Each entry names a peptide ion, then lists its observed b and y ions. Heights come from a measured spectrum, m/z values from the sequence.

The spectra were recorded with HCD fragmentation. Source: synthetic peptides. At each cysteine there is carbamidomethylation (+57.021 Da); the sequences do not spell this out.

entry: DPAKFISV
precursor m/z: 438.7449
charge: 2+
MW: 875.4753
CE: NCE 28
|mz|rel. int.|label|
|:---|:---|:---|
|118.086|58|y1|
|205.118|100|y2|
|213.087|21|b2|
|284.124|15|b3|
|318.202|3|y3|
|336.689|1|b6^2|
|380.205|4|b7^2|
|381.231|58|y7^2|
|412.219|17|b4|
|465.271|2|y4|
|559.287|39|b5|
|593.366|18|y5|
|664.403|40|y6|
|672.372|43|b6|
|759.404|29|b7|
|761.456|3|y7|
END

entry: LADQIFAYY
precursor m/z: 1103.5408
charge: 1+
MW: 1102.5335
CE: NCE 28
|mz|rel. int.|label|
|:---|:---|:---|
|185.128|9|b2|
|300.155|13|b3|
|345.145|15|y2|
|416.182|2|y3|
|428.214|100|b4|
|541.298|46|b5|
|563.250|4|y4|
|688.366|31|b6|
|759.404|37|b7|
|922.467|19|b8|
END

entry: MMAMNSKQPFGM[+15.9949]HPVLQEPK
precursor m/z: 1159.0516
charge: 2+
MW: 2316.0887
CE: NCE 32
|mz|rel. int.|label|
|:---|:---|:---|
|244.166|50|y2|
|263.088|22|b2|
|334.125|68|b3|
|373.208|6|y3|
|465.166|12|b4|
|501.267|20|y4|
|579.209|14|b5|
|614.351|37|y5|
|666.241|15|b6|
|794.336|22|b7|
|810.472|78|y7|
|826.435|7|y14^2|
|922.394|100|b8|
|947.531|17|y8|
|972.951|12|b17^2|
|1028.011|7|y18^2|
|1037.473|19|b18^2|
|1151.588|22|y10|
|1370.572|6|b12|
|1395.709|83|y12|
|1523.767|9|y13|
END

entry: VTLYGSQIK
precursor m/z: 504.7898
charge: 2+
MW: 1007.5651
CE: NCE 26
|mz|rel. int.|label|
|:---|:---|:---|
|147.113|4|y1|
|201.123|44|b2|
|260.197|2|y2|
|314.207|4|b3|
|348.190|2|y6^2|
|404.732|12|y7^2|
|455.256|3|y8^2|
|475.287|5|y4|
|477.271|2|b4|
|532.309|53|y5|
|695.372|96|y6|
|808.456|100|y7|
|909.504|32|y8|
END

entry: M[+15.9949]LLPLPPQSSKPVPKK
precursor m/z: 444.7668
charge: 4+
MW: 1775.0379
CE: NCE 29
|mz|rel. int.|label|
|:---|:---|:---|
|147.113|19|y1|
|261.127|25|b2|
|275.208|2|y2|
|284.694|5|y5^2|
|365.889|1|y10^3|
|372.261|26|y3|
|374.211|65|b3|
|398.240|29|y11^3|
|435.774|7|y8^2|
|468.285|2|y13^3|
|471.264|28|b4|
|499.803|6|y9^2|
|548.330|100|y10^2|
|568.382|10|y5|
|584.348|25|b5|
|596.856|99|y11^2|
|681.400|1|b6|
|783.509|2|y7|
|870.541|14|y8|
|998.599|2|y9|
END

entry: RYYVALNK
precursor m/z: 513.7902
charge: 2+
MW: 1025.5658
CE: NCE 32
|mz|rel. int.|label|
|:---|:---|:---|
|147.113|39|y1|
|261.156|49|y2|
|291.655|2|b4^2|
|320.172|2|b2|
|327.174|4|b5^2|
|374.240|8|y3|
|445.277|7|y4|
|483.235|11|b3|
|544.345|2|y5|
|582.303|31|b4|
|653.341|100|b5|
|707.409|1|y6|
|766.425|86|b6|
|870.472|2|y7|
|880.468|43|b7|
END

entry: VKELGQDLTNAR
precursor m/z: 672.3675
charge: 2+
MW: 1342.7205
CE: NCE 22
|mz|rel. int.|label|
|:---|:---|:---|
|175.119|12|y1|
|228.171|51|b2|
|246.156|6|y2|
|357.213|34|b3|
|360.199|11|y3|
|461.247|14|y4|
|470.297|27|b4|
|527.319|10|b5|
|558.786|5|y10^2|
|574.331|27|y5|
|622.833|59|y11^2|
|655.377|16|b6|
|689.358|27|y6|
|770.404|23|b7|
|817.416|22|y7|
|874.438|78|y8|
|883.488|8|b8|
|987.522|53|y9|
|1098.579|7|b10|
|1116.564|100|y10|
END

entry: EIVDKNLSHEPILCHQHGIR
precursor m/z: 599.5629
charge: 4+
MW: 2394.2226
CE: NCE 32
|mz|rel. int.|label|
|:---|:---|:---|
|175.119|12|y1|
|241.645|3|y4^2|
|243.134|18|b2|
|288.203|6|y2|
|345.224|12|y3|
|374.204|6|y6^2|
|410.889|7|y10^3|
|454.219|9|y7^2|
|482.283|23|y4|
|499.590|7|y12^3|
|510.761|19|y8^2|
|518.775|5|b9^2|
|528.600|4|y13^3|
|566.295|4|y14^3|
|567.303|12|y9^2|
|583.296|10|b10^2|
|604.309|9|y15^3|
|610.342|17|y5|
|615.830|100|y10^2|
|647.008|19|y16^3|
|680.351|12|y11^2|
|685.350|31|y17^3|
|718.373|43|y18^3|
|747.401|13|y6|
|748.881|9|y12^2|
|792.397|12|y13^2|
|848.939|3|y14^2|
|899.483|4|b8|
|905.960|8|y15^2|
|907.432|11|y7|
|1020.516|10|y8|
|1230.652|9|y10|
END

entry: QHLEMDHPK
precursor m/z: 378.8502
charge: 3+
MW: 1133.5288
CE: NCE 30
|mz|rel. int.|label|
|:---|:---|:---|
|147.113|50|y1|
|191.116|13|y3^2|
|244.166|100|y2|
|266.125|6|b2|
|379.209|15|b3|
|381.224|15|y3|
|494.719|5|b8^2|
|496.251|28|y4|
|508.251|3|b4|
|627.292|33|y5|
|756.334|17|y6|
END

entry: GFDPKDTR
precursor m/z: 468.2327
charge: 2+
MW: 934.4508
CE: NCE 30
|mz|rel. int.|label|
|:---|:---|:---|
|175.119|12|y1|
|205.097|19|b2|
|276.167|76|y2|
|308.674|100|y5^2|
|320.124|9|b3|
|366.188|6|y6^2|
|391.194|13|y3|
|439.722|5|y7^2|
|519.289|11|y4|
|616.341|60|y5|
|660.299|17|b6|
|731.368|12|y6|
END

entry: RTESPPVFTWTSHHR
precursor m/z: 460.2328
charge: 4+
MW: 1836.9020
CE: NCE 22
|mz|rel. int.|label|
|:---|:---|:---|
|175.119|3|y1|
|237.619|1|b4^2|
|286.145|31|b5^2|
|312.178|4|y2|
|334.672|30|b6^2|
|357.842|2|y8^3|
|384.206|3|b7^2|
|387.199|8|b3|
|412.202|9|y6^2|
|423.216|5|y10^3|
|449.237|3|y3|
|455.567|39|y11^3|
|462.725|22|y7^2|
|474.231|86|b4|
|508.264|1|b9^2|
|536.269|99|y4|
|571.283|8|b5|
|585.794|39|y9^2|
|634.320|100|y10^2|
|637.316|6|y5|
|682.847|9|y11^2|
|767.405|10|b7|
|823.396|5|y6|
|924.443|2|y7|
END

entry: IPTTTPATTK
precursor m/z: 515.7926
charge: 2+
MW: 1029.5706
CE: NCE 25
|mz|rel. int.|label|
|:---|:---|:---|
|211.144|7|b2|
|312.192|1|b3|
|410.724|1|y8^2|
|459.251|100|y9^2|
|517.298|4|y5|
|618.346|3|y6|
|719.393|6|y7|
|820.441|14|y8|
|917.494|6|y9|
END

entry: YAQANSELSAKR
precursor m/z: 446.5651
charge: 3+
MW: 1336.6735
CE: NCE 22
|mz|rel. int.|label|
|:---|:---|:---|
|175.119|2|y1|
|231.145|1|y4^2|
|235.108|26|b2|
|287.687|4|y5^2|
|363.166|6|b3|
|395.725|3|y7^2|
|434.203|2|b4|
|452.746|11|y8^2|
|461.283|6|y4|
|488.265|49|y9^2|
|552.294|100|y10^2|
|574.367|5|y5|
|587.812|58|y11^2|
|703.410|1|y6|
|764.321|1|b7|
|790.442|2|y7|
|904.485|2|y8|
|975.522|1|y9|
END